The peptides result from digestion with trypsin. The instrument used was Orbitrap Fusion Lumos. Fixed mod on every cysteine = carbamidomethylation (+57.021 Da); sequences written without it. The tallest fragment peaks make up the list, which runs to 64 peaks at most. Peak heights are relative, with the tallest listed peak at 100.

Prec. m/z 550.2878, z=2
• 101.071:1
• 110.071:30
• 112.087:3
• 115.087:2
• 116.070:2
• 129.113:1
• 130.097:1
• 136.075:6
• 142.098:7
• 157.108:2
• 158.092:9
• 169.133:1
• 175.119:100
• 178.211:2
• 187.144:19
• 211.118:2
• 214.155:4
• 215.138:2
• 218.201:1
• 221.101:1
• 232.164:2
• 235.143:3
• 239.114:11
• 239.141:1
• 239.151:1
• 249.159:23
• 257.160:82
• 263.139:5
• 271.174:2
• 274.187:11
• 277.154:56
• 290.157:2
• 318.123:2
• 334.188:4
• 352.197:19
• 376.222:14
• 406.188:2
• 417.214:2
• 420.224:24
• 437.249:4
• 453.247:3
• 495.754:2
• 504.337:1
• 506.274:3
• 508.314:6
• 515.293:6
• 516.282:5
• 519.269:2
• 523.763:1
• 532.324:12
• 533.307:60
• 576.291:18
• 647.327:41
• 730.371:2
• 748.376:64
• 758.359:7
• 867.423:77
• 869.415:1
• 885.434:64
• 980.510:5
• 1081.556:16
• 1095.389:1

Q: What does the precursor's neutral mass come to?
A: With 1.00728 as the proton mass, (m/z − 1.00728) × 2 = 1098.561 Da.

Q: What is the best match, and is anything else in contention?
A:
1. TIHTAGLACR, probability 0.99

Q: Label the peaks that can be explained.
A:
110.07 → Imm-H
112.09 → Imm-R-NH3
129.11 → Imm-R
157.11 → y1-H2O
158.09 → y1-NH3
175.12 → y1
187.14 → a2
211.12 → int(HT-CO)
215.14 → b2
221.10 → int(HT-H2O)
239.11 → int(HT)
318.12 → y2-NH3
334.19 → b3-H2O
352.20 → b3
406.19 → y3
453.25 → b4
506.27 → b5-H2O
519.27 → y4
576.29 → y5
647.33 → y6
730.37 → y7-H2O
748.38 → y7
867.42 → y8-H2O
885.43 → y8
980.51 → y9-H2O

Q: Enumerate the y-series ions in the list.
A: y1, y3, y4, y5, y6, y7 and y8.